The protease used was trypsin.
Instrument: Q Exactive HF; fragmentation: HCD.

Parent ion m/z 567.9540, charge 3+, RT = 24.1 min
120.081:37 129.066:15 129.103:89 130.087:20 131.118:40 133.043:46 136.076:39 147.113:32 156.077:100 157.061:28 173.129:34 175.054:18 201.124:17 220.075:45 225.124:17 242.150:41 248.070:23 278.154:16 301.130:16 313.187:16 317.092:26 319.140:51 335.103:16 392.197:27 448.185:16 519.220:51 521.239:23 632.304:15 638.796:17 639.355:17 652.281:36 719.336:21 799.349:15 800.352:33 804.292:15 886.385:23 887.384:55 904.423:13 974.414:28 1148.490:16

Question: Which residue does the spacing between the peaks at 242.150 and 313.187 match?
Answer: Observed 71.037, residue mass 71.037, matched to alanine (A).

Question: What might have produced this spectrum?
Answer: LQALKEDGGASLAEYH (0.99)

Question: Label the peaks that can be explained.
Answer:
imm(Y) 136.076
y1 156.077
b2-NH3 225.124
b2 242.150
y2-H2O 301.130
b3 313.187
y2 319.140
y3 448.185
y4 519.220
y5 632.304
y12++ 638.796
y6 719.336
y9 904.423
y11 1148.490

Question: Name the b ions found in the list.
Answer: b2 and b3.

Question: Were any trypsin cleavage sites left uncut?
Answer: Cleavage did not occur after K5; the total is 1.